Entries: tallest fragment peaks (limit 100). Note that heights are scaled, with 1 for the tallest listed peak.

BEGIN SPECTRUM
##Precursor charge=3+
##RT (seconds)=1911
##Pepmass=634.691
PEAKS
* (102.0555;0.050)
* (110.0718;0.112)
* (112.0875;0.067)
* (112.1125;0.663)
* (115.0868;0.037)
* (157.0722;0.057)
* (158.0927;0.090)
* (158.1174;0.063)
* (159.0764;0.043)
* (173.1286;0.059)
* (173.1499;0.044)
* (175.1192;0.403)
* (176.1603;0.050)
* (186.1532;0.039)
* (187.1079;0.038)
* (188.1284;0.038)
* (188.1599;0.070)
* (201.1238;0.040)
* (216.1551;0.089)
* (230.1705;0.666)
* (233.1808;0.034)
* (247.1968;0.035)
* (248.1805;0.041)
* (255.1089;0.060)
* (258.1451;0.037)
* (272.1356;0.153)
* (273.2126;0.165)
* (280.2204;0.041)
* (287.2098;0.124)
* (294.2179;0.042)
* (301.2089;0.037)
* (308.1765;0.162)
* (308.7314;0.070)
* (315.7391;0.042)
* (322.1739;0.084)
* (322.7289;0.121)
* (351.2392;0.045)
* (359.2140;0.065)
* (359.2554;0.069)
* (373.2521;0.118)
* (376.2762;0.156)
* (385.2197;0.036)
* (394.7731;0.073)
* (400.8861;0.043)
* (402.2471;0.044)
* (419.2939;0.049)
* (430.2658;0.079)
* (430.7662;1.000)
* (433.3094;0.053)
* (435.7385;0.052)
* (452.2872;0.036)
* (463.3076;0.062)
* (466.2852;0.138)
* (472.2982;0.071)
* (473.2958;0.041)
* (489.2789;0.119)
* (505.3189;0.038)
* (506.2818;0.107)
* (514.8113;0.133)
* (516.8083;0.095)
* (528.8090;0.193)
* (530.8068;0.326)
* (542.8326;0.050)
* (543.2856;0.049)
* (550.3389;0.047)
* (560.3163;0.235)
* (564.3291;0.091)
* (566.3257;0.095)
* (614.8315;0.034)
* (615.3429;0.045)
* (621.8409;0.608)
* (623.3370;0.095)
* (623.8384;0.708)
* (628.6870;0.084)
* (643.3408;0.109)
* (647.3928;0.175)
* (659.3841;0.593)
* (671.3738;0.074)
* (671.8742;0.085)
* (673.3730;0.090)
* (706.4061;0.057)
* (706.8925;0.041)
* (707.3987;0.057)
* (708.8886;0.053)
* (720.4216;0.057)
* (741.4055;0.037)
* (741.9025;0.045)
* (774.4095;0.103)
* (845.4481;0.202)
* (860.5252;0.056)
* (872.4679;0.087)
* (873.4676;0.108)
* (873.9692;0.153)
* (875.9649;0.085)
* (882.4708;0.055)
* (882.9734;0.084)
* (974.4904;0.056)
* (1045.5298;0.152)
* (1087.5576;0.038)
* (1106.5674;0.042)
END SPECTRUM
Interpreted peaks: 175.1192 -> y1 +R | 402.2471 -> y3 +LN | 489.2789 -> y4 +S | 560.3163 -> y5 +A | 659.3841 -> y6 +V | 774.4095 -> y7 +D | 845.4481 -> y8 +A | 974.4904 -> y9 +E | 1045.5298 -> y10 +A | 671.8742 -> b10(2+) | 707.3987 -> b11(2+) +A | 158.0927 -> y1-NH3 | 272.1356 -> y2-NH3 | 385.2197 -> y3-NH3 | 543.2856 -> y5-NH3 | 628.6870 -> precursor-H2O(3+) | 258.1451 -> internal-VAS | 102.0555 -> imm(E) | 112.0875 -> imm(R-NH3) | 230.1705 -> tag ion
Peptide matches: {"[+229.1629]-KLRETAEADVASLNR": "high, 90%", "K[+229.1629]LRETAEADVASLNR": "very low, 5%"}
PTMs: a TMT 6/10/11-plex tag on the N-terminus
Elemental formula: C77[13C]4H141N24[15N]O27
Calculated monoisotopic mass: 1901.0533 Da
Share of listed intensity explained: 27%
Bond coverage: 9 of 14
Taxon: Mus musculus
Measured neutral mass: 1901.051 Da
Residues whose order the peaks leave open: K1-T5, L13-N14

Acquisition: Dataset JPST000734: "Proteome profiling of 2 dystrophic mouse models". Organism(s): Mus musculus. The sample: strain: C57BL/6 background; material: tibialis anterior muscle; health: mixed: healthy and Duchenne muscular dystrophy models; time: 16 weeks of age; multiplexed genotypes: wild type, mdx, mdx52 (3 mice each); fraction: IEF fraction 52. Peptides were produced with trypsin as the protease. The fragmentation method was HCD, and the measurements were made on Q Exactive.